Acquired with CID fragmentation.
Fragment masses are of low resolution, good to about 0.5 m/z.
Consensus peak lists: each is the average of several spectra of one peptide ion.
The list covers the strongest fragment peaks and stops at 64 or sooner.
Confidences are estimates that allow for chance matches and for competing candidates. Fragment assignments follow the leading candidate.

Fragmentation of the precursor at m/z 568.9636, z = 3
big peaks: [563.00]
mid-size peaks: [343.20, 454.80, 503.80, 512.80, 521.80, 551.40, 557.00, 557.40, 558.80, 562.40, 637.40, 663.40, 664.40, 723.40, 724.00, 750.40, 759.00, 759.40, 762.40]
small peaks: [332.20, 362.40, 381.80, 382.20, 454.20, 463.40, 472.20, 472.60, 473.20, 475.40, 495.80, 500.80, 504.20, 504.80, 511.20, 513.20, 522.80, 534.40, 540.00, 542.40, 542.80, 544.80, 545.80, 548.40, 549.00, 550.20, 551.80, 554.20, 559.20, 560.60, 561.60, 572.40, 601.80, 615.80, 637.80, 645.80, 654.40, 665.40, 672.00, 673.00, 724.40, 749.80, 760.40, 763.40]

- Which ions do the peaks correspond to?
  475.40 [y4+], 562.40 [y5+], 663.40 [y6+], 762.40 [y7+], 551.40 [y10++], 637.40 [y12++], 759.00 [y15++], 521.80 [b11++], 343.20 [b4-H2O+], 723.40 [y14++ or b8-H2O+], 563.00 [parent-H2O+++], 664.40 [y6+ isotope], 763.40 [y7+ isotope]

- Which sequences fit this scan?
  STATAATHTTVTSISQK
Estimated probability: 0.99

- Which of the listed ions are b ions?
  b11.

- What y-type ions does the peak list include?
  y4, y5, y6, y7, y10, y12 and y15.

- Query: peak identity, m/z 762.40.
  The peak at m/z 762.40 is assigned to y7+, which represents the last 7 residues (VTSISQK), charge 1+.